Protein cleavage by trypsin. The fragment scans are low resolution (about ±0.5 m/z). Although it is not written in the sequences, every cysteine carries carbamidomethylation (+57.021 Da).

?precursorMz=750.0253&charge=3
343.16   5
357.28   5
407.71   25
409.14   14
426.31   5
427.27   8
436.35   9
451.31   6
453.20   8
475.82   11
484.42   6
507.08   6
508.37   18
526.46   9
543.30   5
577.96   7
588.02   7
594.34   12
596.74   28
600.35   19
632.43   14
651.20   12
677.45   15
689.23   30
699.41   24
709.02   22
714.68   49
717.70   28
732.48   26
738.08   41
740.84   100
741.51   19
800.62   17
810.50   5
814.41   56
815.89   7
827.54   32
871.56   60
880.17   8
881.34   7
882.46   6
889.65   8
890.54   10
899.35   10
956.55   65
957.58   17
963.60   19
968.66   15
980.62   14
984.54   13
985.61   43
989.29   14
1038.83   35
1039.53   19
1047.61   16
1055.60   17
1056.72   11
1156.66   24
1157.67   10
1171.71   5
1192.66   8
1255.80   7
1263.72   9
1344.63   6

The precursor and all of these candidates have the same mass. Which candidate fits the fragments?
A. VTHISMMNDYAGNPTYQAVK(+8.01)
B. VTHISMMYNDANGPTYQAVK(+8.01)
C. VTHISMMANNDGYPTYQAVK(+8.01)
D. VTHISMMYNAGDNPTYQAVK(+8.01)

Option B, VTHISMMYNDANGPTYQAVK(+8.01). A count of matched b and y ions gives 14 for A, 19 for B, 14 for C and 10 for D.

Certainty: 0.99
Fragment assignments: 871.56 is y8, 814.41 is y7, 985.61 is y9, 1038.83 is b19-H2O²⁺, 689.23 is b12²⁺, 596.74 is b10²⁺, 717.70 is y6 or b13²⁺, 699.41 is y6-H2O, 709.02 is b13-H2O²⁺, 963.60 is b8, 800.62 is b7, 1047.61 is b19²⁺, 968.66 is y9-NH3, 989.29 is b18-H2O²⁺, 632.43 is b11²⁺, 899.35 is y16²⁺, 1263.72 is b11, 436.35 is y4-NH3 or y8²⁺, 1192.66 is b10, 889.65 is b16-H2O²⁺, 453.20 is y4, 588.02 is b10-H2O²⁺, 451.31 is b4, 1171.71 is y11